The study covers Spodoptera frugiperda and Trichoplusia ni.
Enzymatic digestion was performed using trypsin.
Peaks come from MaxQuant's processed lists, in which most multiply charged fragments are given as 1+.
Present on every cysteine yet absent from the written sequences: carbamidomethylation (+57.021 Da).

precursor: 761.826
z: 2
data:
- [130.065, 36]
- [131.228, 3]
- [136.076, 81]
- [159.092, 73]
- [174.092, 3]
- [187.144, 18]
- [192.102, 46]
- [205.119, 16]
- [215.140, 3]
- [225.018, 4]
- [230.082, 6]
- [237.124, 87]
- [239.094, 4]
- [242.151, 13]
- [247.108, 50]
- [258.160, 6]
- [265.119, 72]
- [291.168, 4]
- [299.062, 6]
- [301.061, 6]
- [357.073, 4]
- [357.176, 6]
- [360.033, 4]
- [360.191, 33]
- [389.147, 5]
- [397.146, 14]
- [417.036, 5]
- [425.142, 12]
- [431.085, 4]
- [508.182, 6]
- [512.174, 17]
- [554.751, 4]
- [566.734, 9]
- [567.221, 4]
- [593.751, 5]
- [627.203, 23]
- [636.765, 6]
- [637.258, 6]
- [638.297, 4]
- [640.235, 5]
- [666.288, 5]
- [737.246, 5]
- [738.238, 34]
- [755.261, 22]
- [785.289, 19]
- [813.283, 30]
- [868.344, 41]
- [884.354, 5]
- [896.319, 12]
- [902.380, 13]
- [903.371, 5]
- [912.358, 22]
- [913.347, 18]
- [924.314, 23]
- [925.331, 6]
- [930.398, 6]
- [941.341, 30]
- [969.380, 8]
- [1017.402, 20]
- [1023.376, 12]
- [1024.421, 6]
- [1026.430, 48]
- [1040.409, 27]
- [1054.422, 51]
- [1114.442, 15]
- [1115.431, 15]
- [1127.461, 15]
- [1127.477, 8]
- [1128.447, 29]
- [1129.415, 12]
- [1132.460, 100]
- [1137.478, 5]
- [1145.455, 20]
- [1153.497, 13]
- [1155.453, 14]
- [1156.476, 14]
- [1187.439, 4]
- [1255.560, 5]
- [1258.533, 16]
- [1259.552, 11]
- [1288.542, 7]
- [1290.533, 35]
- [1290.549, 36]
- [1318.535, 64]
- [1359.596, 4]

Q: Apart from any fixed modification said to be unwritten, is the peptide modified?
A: The answer is no.

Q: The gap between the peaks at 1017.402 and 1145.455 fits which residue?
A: Taking the difference yields 128.053, in agreement with glutamine (Q), residue mass 128.059.

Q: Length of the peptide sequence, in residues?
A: 13 residues in total.

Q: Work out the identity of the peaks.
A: [(136.076, "immonium Y"), (159.092, "immonium W"), (187.144, "internal TI-28"), (205.119, "y2"), (215.140, "internal TI"), (237.124, "a2"), (242.151, "internal IQ"), (247.108, "b2-18"), (265.119, "b2"), (357.176, "internal IQD"), (360.191, "b3-18"), (389.147, "internal SDW"), (397.146, "internal DGHS"), (425.142, "internal DDGH"), (566.734, "b10(2+)"), (884.354, "y8-18"), (902.380, "y8"), (930.398, "b8"), (1017.402, "y9"), (1114.442, "b10-18"), (1115.431, "b10-17"), (1127.461, "y10-18"), (1128.447, "y10-17"), (1132.460, "b10"), (1145.455, "y10"), (1258.533, "y11"), (1290.549, "a11"), (1318.535, "b11"), (1359.596, "y12")]

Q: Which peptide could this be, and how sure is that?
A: YTIQDDGHSDWVS
Confidence: 99%

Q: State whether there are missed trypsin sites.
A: None.